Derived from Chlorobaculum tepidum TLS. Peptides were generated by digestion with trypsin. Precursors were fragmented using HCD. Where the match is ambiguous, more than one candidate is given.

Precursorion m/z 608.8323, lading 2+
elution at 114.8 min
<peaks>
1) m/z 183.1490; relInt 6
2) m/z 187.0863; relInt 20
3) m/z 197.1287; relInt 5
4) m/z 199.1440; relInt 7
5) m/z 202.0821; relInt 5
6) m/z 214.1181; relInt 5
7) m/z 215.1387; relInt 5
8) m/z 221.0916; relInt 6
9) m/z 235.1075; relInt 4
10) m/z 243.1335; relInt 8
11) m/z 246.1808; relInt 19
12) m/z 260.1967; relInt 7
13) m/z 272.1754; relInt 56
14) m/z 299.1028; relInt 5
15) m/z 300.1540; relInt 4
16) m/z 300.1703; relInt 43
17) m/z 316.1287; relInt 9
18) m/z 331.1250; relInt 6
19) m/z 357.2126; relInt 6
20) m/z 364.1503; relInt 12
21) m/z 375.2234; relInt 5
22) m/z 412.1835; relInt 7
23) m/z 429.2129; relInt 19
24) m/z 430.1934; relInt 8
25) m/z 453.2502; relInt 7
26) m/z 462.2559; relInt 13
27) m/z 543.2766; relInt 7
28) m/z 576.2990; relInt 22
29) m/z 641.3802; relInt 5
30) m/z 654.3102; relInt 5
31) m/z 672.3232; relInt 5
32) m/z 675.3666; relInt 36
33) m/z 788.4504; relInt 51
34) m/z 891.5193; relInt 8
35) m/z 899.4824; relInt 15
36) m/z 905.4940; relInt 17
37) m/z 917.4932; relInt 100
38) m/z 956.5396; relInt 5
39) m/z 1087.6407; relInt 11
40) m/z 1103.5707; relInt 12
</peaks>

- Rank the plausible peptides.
  LWEIVNSEVK
Posterior probability: 99%

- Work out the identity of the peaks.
  917.49 [y8], 272.18 [a2], 788.45 [y7], 300.17 [b2], 675.37 [y6], 576.30 [y5], 246.18 [y2], 429.21 [b3], 899.48 [y8-H2O], 462.26 [y4], 1103.57 [y9], 316.13 [internal WE], 430.19 [internal VNSE], 243.13 [internal EI], 331.13 [internal NSE], 357.21 [y3-H2O], 202.08 [internal NS], 214.12 [internal VN], 215.14 [internal EI-CO], 375.22 [y3]

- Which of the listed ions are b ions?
  b2 and b3.